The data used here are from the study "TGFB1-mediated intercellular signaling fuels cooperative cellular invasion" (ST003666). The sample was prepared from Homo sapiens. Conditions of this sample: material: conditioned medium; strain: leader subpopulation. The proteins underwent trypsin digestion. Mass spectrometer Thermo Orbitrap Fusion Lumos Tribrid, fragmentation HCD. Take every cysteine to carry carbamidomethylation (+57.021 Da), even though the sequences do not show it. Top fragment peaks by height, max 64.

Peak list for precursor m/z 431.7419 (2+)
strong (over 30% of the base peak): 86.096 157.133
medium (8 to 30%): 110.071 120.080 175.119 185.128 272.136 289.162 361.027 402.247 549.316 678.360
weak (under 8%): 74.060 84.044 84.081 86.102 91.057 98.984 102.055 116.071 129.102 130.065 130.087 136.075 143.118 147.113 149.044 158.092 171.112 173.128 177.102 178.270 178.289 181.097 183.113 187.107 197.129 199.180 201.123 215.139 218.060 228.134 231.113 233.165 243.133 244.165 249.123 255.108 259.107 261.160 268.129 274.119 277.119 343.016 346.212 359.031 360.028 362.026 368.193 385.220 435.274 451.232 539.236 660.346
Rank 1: ALEFLNR
Confidence: 0.90
Next best: IAEFLNR (confidence 0.05)
The evidence is split between these peptides.
Molecular formula: C39H63N11O11 | Error: -1.9 ppm | Intensity explained: 71% | Bond coverage: 5 of 6 | Precursor neutral mass: 861.469 Da | Order not fixed by the main ion series: A1-L2
Matched peaks (top candidate):
immonium E-H2O	84.044
immonium L/I	86.096
immonium E	102.055
immonium F	120.080
a2	157.133
y1-NH3	158.092
y1	175.119
b2	185.128
internal-LE-CO	215.139
internal-LN	228.134
internal-FL-CO	233.165
internal-LE	243.133
internal-EF-CO	249.123
internal-EF-H2O	259.107
internal-FL	261.160
y2-NH3	272.136
internal-EF	277.119
y2	289.162
y3-NH3	385.220
y3	402.247
y4	549.316
y5-H2O	660.346
y5	678.360